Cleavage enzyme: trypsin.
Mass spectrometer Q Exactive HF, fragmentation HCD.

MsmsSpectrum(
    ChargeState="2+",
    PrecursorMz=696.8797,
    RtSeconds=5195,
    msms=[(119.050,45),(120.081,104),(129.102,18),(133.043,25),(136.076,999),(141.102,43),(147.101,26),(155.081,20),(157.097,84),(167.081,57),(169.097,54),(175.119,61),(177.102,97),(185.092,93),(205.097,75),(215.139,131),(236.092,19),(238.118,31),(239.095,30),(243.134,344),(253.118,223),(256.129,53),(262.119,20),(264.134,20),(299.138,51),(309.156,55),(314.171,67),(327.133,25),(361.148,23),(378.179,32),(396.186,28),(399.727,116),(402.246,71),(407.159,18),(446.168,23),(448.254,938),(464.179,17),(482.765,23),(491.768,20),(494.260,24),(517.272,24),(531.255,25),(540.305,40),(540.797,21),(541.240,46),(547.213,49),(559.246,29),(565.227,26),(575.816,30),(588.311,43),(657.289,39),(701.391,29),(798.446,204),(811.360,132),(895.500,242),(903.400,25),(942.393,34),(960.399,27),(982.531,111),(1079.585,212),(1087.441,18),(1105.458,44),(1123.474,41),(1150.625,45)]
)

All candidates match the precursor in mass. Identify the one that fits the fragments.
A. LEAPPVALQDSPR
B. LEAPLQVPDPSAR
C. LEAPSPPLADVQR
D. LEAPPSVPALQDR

The answer is C, LEAPSPPLADVQR.

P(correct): 0.99
Ions assigned:
141.102 → internal AP-28
157.097 → internal PS-28
167.081 → internal PS-18
169.097 → internal AP
175.119 → y1
185.092 → internal PS
215.139 → a2
238.118 → internal APS-18
243.134 → b2
256.129 → internal APS
314.171 → b3
399.727 → y7^2
402.246 → y3
448.254 → y8^2
482.765 → y9-18^2
491.768 → y9^2
494.260 → internal PPLAD
517.272 → y4
575.816 → y11^2
588.311 → y5
701.391 → y6
798.446 → y7
895.500 → y8
982.531 → y9
1079.585 → y10
1150.625 → y11